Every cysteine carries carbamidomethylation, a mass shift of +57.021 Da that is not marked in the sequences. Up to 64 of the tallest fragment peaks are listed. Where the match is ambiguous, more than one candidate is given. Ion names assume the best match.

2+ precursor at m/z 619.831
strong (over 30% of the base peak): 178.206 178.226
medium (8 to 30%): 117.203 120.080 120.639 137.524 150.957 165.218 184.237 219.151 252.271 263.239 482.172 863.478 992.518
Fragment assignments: immonium F 120.080, a_2 219.151, y_6 863.478, y_7 992.518
Suggested sequence: VFEK(gg)FGEIR
ID confidence: 0.90
Modifications: a diglycine remnant of ubiquitin on K4
Chemical formula: C57H87N15O16
Calculated monoisotopic mass: 1237.6455 Da
Matched intensity: 20%
Backbone bonds with an ion: 2 of 8
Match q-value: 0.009
From protein: A-kinase anchor protein 17A (AKAP17A, Q02040)
Position in protein: 177-185
Residues the ladder does not order: V1-F2, K4-R9

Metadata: The sample was obtained from Homo sapiens. Recorded for this sample: strain: HEK293T; material: cells; genotype: mysterin RING finger mutant (H4014N) overexpression; extract: K-ε-GG ubiquitin remnant peptide enrichment. Protease for the digest: trypsin. Which instrument and fragmentation? Orbitrap Fusion Lumos and HCD.